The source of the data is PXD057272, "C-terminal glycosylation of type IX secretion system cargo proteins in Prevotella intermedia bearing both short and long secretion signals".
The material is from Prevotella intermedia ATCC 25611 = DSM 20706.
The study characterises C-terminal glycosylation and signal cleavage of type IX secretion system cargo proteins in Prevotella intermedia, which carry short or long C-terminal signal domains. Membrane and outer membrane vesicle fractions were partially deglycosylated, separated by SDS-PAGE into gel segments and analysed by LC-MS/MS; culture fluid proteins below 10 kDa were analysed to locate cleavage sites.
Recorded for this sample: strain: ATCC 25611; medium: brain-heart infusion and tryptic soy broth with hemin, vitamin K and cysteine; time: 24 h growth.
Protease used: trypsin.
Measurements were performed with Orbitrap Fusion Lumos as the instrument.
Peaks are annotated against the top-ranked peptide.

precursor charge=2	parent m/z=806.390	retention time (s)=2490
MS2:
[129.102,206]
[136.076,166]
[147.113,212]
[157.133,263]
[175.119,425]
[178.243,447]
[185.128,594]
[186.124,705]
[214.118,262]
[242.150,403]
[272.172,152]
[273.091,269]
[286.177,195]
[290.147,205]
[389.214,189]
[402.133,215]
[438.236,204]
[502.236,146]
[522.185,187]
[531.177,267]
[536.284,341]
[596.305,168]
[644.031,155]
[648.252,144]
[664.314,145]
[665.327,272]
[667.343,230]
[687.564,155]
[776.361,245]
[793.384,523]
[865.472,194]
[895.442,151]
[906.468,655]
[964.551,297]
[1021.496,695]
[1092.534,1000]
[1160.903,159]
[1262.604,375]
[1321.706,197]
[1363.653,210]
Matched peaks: y1 175.12; y2 290.15; y3 389.21; y4 536.28; y5 665.33; y6 793.38; y7 906.47; y8 1021.50; y9 1092.53; b2 185.13; b3 286.18; y6-NH3 776.36; y11-CH4SO 1262.60; y12-CH4SO 1363.65; b5-H2O 502.24; a2 157.13; internal-IQ 242.15
Candidate: ALTSM[+15.9949]ADIQEFVDR
Match probability: 99%
Could also be: n/a
Mods: oxidation on M5
Elemental formula: C68H110N18O25S
Backbone bonds with an ion: 11 of 13
Observed mass: 1610.765 Da
Residues the ladder does not order: A1-L2, S4-M5